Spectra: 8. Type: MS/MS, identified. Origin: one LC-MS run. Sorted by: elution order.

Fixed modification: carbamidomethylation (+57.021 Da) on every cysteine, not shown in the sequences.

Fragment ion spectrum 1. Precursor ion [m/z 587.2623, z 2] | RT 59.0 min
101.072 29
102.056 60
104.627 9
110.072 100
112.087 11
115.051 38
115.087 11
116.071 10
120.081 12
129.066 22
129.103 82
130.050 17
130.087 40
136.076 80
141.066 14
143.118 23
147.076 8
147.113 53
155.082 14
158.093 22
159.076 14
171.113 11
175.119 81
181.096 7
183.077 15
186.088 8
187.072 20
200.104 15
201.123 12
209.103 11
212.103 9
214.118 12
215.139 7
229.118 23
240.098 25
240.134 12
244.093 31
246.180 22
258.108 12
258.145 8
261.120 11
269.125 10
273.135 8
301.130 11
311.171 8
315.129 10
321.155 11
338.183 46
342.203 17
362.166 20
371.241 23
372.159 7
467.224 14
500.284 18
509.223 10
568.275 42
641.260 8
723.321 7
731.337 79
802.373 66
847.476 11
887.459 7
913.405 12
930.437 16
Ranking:
1) GGEQAYTEYR | 99%
Annotation:
175.12,y1+
338.18,y2+
467.22,y3+
568.28,y4+
731.34,y5+
802.37,y6+
930.44,y7+
115.05,b2+
244.09,b3+
158.09,y1-NH3+
321.16,y2-NH3+
913.41,y7-NH3+
315.13,int. GEQ
101.07,imm. Q
102.06,imm. E
112.09,imm. R-NH3
136.08,imm. Y

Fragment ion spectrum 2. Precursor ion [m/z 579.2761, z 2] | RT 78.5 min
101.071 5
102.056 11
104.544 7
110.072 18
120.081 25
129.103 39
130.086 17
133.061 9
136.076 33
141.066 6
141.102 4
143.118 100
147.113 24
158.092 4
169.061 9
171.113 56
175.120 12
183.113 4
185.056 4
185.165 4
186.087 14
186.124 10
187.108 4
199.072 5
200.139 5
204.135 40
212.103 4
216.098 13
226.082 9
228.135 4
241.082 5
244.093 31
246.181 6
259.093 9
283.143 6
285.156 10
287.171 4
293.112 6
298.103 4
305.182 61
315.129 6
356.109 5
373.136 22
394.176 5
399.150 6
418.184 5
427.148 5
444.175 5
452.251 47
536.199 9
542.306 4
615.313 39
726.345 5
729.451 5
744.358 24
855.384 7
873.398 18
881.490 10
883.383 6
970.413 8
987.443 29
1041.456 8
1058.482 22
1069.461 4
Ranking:
1) VANEEYFTGK | 99%
Annotation:
147.11,y1+
204.14,y2+
305.18,y3+
452.25,y4+
615.31,y5+
744.36,y6+
873.40,y7+
987.44,y8+
1058.48,y9+
171.11,b2+
285.16,b3+
129.10,y1-H2O+
130.09,y1-NH3+
186.12,y2-H2O+
187.11,y2-NH3+
287.17,y3-H2O+
726.35,y6-H2O+
855.38,y7-H2O+
970.41,y8-NH3+
1041.46,y9-NH3+
143.12,a2+
158.09,int. AN-CO
186.09,int. AN
216.10,int. NE-CO
226.08,int. NE-H2O
241.08,int. EE-H2O
244.09,int. NE
259.09,int. EE
293.11,int. EY
315.13,int. ANE
373.14,int. NEE
444.18,int. ANEE
536.20,int. NEEY
102.06,imm. E
120.08,imm. F
136.08,imm. Y

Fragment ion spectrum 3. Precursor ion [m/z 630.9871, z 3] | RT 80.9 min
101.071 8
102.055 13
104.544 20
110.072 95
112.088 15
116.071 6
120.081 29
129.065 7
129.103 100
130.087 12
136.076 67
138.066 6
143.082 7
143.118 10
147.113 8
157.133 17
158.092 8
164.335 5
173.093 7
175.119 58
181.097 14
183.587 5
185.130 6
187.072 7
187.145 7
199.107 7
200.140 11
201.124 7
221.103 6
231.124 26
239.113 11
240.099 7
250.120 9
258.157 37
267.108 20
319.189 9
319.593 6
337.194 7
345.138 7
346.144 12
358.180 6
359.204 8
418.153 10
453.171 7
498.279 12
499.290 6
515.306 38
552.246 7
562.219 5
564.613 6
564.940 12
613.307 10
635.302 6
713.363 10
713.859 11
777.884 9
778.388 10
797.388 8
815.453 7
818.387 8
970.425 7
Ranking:
1) AKHEADVTFYVDPSRR | 90%
Annotation:
175.12,y1+
515.31,y4+
258.16,y4++
713.36,y12++
777.88,y13++
564.61,y14+++
200.14,b2+
158.09,y1-NH3+
498.28,y4-NH3+
613.31,y5-NH3+
319.19,b3-H2O+
187.07,int. AD
201.12,int. VT
239.11,int. HE-CO
267.11,int. HE
453.17,int. HEAD
102.06,imm. E
110.07,imm. H
112.09,imm. R-NH3
120.08,imm. F
136.08,imm. Y
713.86,y12++ M+1
778.39,y13++ M+1

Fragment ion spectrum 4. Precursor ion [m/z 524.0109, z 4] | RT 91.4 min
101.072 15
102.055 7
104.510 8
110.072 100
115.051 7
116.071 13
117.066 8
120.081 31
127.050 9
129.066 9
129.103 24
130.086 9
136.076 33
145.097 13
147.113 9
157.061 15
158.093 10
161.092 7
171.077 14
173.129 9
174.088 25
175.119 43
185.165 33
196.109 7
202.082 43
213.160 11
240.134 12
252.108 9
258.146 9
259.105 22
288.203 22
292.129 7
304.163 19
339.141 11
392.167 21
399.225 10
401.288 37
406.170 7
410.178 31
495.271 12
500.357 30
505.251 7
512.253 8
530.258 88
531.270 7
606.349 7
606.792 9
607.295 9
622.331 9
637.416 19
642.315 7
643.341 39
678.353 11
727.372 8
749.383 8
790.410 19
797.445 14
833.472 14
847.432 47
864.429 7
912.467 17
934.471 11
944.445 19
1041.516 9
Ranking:
1) GGHSAIVSTAGNEDCHVILR | 99%
Annotation:
175.12,y1+
288.20,y2+
401.29,y3+
500.36,y4+
637.42,y5+
797.45,y6+
399.23,y6++
912.47,y7+
1041.52,y8+
606.79,y10++
642.32,y11++
115.05,b2+
252.11,b3+
339.14,b4+
410.18,b5+
622.33,b7+
158.09,y1-NH3+
512.25,y8-H2O++
392.17,b5-H2O+
505.25,b6-H2O+
102.06,imm. E
110.07,imm. H
607.30,y10++ M+1
Probably co-isolated: NSGFLPEER, 2+, precursor 524.76. Ions: b2+ 202.08, b3+ 259.11, y2+ 304.16, b4+ 406.17, y4+ 530.26, y5+ 643.34, y6+ 790.41, y7+ 847.43

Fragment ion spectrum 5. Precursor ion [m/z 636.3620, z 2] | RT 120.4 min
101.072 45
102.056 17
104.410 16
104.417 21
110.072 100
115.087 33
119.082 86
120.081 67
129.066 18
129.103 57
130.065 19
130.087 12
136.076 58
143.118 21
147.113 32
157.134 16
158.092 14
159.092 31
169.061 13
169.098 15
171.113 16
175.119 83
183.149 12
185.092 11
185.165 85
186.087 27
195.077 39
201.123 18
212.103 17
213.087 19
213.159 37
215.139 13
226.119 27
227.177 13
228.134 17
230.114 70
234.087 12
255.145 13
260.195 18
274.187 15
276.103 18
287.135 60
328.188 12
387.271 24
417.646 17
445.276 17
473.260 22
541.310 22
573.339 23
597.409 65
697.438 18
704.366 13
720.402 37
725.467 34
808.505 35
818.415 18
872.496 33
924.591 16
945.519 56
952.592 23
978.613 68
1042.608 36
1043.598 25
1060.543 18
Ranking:
1) TQGIM(+15.99)QPILVR | 99%
Annotation:
175.12,y1+
274.19,y2+
387.27,y3+
597.41,y5+
725.47,y6+
872.50,y7+
1042.61,y9+
230.11,b2+
287.14,b3+
158.09,y1-NH3+
808.51,y7-CH4SO+
978.61,y9-CH4SO+
212.10,b2-H2O+
213.09,b2-NH3+
101.07,imm. Q
Probably co-isolated: VLDPQFQGQIK, 2+, precursor 636.85. Ions: y1+ 147.11, b2+ 213.16, y2+ 260.20, b3+ 328.19, y4+ 445.28, y5+ 573.34, y6+ 720.40, y8+ 945.52, y9+ 1060.54

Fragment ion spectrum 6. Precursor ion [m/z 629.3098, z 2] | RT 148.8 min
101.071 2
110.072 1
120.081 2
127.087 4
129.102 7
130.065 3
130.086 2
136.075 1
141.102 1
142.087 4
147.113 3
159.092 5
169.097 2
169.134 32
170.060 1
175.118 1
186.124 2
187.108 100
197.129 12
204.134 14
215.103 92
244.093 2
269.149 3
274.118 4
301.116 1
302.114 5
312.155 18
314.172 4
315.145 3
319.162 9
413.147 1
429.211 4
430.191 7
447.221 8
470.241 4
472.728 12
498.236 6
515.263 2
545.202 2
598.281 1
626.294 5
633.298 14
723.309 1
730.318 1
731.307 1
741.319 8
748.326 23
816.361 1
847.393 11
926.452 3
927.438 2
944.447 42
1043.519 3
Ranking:
1) DVVPVDWQDGK | 99%
Annotation:
147.11,y1+
204.13,y2+
319.16,y3+
447.22,y4+
633.30,y5+
748.33,y6+
847.39,y7+
944.45,y8+
472.73,y8++
1043.52,y9+
215.10,b2+
314.17,b3+
129.10,y1-H2O+
130.09,y1-NH3+
186.12,y2-H2O+
429.21,y4-H2O+
430.19,y4-NH3+
730.32,y6-H2O+
187.11,a2+
169.13,int. VP-CO
197.13,int. VP
244.09,int. QD
274.12,int. DW-CO
301.12,int. QDG
302.11,int. DW
312.16,int. PVD
315.15,int. WQ
498.24,int. PVDW
545.20,int. DWQD
626.29,int. PVDWQ
741.32,int. PVDWQD
101.07,imm. Q
159.09,imm. W

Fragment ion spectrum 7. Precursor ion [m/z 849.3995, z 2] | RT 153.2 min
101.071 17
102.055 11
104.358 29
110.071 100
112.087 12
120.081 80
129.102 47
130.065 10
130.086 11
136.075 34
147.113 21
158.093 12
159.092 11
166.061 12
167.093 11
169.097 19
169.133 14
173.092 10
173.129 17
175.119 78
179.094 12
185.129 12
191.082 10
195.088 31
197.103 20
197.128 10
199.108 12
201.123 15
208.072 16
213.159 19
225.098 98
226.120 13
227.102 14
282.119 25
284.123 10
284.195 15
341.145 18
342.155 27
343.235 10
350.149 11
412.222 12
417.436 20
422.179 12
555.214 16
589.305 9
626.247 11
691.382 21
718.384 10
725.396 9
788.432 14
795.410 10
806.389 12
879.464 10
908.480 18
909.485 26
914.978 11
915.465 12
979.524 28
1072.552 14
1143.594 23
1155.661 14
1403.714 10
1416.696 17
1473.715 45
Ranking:
1) SHGSADAYAFGFALQR | 90%
Annotation:
175.12,y1+
691.38,y6+
909.49,y8+
1072.55,y9+
1143.59,y10+
1416.70,y13+
1473.72,y14+
225.10,b2+
282.12,b3+
555.21,b6+
626.25,b7+
158.09,y1-NH3+
422.18,b5-H2O+
197.10,a2+
167.09,int. HG-CO
185.13,int. AL
195.09,int. HG
101.07,imm. Q
110.07,imm. H
112.09,imm. R-NH3
120.08,imm. F
136.08,imm. Y

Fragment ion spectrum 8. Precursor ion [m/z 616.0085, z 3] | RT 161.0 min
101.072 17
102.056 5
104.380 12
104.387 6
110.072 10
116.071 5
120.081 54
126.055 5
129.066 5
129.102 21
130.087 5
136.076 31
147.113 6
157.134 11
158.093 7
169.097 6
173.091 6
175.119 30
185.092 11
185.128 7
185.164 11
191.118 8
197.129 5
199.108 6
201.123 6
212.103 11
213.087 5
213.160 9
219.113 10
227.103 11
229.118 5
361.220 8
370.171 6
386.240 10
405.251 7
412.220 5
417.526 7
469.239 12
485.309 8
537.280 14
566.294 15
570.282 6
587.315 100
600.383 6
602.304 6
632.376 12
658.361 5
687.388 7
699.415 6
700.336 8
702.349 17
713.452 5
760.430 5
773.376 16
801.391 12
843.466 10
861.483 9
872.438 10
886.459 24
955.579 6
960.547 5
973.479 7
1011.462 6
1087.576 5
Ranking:
1) KLTAAFQTVLADPEVSR | 99%
Annotation:
175.12,y1+
361.22,y3+
587.32,y5+
702.35,y6+
773.38,y7+
886.46,y8+
485.31,b5+
632.38,b6+
760.43,b7+
861.48,b8+
960.55,b9+
158.09,y1-NH3+
570.28,y5-NH3+
843.47,b8-H2O+
157.13,int. LA-CO
173.09,int. TA
185.13,int. LA
185.16,int. VL-CO
191.12,int. AF-CO
199.11,int. PE-CO
201.12,int. TV
213.09,int. DP
213.16,int. VL
219.11,int. AF
227.10,int. PE
229.12,int. EV
101.07,imm. Q
102.06,imm. E
120.08,imm. F
Probably co-isolated: SPNAVPPPLTATYYAQR, 3+, precursor 615.99. Ions: b2+ 185.09, b4+ 370.17, b5+ 469.24, y4+ 537.28, b6+ 566.29, y5+ 700.34, y6+ 801.39, y8+ 973.48

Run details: Biological source: Bordetella bronchiseptica. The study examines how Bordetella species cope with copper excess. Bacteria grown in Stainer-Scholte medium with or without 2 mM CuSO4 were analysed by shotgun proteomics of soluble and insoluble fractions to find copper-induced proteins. The sample: material: cells; medium: Stainer-Scholte medium. Digestion protease: trypsin. Tandem mass spectra were obtained on Q Exactive.